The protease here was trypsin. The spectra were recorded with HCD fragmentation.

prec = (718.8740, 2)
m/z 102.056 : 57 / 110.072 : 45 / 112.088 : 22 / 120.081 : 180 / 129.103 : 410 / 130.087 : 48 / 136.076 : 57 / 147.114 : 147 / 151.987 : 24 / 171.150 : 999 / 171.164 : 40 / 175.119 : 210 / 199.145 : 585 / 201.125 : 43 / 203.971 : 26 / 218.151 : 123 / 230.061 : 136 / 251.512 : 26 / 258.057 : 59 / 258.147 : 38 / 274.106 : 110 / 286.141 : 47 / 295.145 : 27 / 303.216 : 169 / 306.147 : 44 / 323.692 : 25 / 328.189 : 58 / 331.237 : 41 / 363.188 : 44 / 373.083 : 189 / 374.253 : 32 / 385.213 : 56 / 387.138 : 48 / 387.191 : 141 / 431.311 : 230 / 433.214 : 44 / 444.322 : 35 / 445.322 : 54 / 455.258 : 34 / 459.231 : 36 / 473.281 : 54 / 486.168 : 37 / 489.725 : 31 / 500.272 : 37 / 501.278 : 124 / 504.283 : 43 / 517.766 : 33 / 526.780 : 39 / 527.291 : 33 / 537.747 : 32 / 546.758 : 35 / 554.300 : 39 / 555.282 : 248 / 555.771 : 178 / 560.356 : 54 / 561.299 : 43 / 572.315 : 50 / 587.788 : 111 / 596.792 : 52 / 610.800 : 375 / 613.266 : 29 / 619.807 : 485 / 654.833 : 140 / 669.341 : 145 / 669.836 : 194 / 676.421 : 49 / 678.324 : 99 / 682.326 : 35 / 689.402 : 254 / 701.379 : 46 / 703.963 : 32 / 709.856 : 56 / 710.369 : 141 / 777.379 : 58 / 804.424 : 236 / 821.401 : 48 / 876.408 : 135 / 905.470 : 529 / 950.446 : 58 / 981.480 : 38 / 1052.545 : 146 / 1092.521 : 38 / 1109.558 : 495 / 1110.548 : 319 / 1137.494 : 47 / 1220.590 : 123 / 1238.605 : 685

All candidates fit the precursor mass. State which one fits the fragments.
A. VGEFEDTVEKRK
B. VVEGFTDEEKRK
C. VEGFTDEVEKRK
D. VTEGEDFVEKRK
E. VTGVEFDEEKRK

Choice B (VVEGFTDEEKRK).

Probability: 99%
Annotated peaks:
* 102.056 = imm E
* 112.088 = imm R-NH3
* 120.081 = imm F
* 129.103 = y1-H2O
* 130.087 = y1-NH3
* 147.114 = y1
* 171.150 = a2
* 199.145 = b2
* 258.147 = int(EK)
* 286.141 = int(VEG)
* 303.216 = y2
* 306.147 = int(GFT)
* 328.189 = b3
* 385.213 = b4
* 387.191 = int(EEK)
* 431.311 = y3
* 517.766 = y8-H2O^2
* 526.780 = y8^2
* 555.282 = y9^2
* 560.356 = y4
* 610.800 = y10-H2O^2
* 619.807 = y10^2
* 669.341 = y11^2
* 689.402 = y5
* 710.369 = parent-NH3^2
* 804.424 = y6
* 905.470 = y7
* 1052.545 = y8
* 1092.521 = y9-NH3
* 1109.558 = y9
* 1220.590 = y10-H2O
* 1238.605 = y10